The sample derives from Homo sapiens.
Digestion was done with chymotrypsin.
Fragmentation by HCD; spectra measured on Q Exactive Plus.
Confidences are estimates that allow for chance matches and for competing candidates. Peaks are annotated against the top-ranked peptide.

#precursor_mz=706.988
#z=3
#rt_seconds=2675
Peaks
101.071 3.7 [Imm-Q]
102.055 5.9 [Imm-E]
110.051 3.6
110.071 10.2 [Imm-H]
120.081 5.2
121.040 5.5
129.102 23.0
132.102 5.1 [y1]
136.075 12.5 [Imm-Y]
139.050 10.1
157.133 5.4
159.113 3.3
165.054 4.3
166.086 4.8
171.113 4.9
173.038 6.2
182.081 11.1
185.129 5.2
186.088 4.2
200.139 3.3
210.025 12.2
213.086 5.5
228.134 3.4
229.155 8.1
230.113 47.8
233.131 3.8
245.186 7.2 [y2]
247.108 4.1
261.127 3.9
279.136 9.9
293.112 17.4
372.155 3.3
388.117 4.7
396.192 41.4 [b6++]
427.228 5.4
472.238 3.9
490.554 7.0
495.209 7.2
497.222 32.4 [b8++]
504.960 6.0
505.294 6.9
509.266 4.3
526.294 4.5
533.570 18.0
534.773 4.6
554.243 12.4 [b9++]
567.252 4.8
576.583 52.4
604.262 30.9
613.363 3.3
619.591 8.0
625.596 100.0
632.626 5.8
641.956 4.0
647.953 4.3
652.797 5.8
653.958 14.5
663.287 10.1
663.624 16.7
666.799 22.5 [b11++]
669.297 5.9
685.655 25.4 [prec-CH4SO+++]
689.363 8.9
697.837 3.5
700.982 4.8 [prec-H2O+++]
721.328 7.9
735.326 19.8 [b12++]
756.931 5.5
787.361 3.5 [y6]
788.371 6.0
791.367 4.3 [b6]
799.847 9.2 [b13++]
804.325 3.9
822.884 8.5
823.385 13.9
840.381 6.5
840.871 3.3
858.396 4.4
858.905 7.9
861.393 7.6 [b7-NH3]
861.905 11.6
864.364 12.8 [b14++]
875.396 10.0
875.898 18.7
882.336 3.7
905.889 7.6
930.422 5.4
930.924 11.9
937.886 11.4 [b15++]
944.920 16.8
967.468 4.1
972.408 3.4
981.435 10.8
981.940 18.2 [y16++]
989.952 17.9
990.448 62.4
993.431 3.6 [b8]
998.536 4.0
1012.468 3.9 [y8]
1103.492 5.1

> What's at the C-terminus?
L/I, that is, leucine or isoleucine.

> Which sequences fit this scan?
RREAYDSDNPQHEEM[+15.9949]LL, 99%